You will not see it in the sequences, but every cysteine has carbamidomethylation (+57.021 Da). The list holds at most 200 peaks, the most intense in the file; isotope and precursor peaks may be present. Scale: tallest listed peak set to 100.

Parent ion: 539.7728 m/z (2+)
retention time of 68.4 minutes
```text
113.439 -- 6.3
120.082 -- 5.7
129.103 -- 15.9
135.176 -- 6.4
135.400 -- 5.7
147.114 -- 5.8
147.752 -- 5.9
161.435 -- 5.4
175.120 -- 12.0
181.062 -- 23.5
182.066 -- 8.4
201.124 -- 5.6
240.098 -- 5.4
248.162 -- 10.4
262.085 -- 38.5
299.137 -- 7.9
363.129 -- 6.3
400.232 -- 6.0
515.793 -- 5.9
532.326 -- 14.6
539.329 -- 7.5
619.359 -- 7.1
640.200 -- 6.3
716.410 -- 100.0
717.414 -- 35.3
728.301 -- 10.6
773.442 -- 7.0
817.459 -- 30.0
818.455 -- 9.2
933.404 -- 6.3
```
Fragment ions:
175.120: y(1)
532.326: y(4)
619.359: y(5)
716.410: y(6)
817.459: y(7)
262.085: b(2)
363.129: b(3)
400.232: y(7)-H2O 2+
299.137: b(3)-CH4SO
120.082: imm. F
717.414: y(6) M+1
818.455: y(7) M+1
Matches:
* NM[Oxidation]TPSPFLR (0.99)
Modifications: oxidation on M2
Molecular formula: C47H75N13O14S
Theoretical neutral mass: 1077.5277 Da
Mass error: +3.1 ppm
Explained intensity: 65%
Cleavages seen: 5 of 8
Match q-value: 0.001
Taxon: Homo sapiens
Order taken from the database: N1-M2, P6-L8

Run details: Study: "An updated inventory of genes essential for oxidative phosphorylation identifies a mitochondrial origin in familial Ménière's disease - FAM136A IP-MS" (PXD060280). Species of origin: Homo sapiens. For digestion, trypsin was used. Mass spectrometer Orbitrap Exploris 480, fragmentation HCD.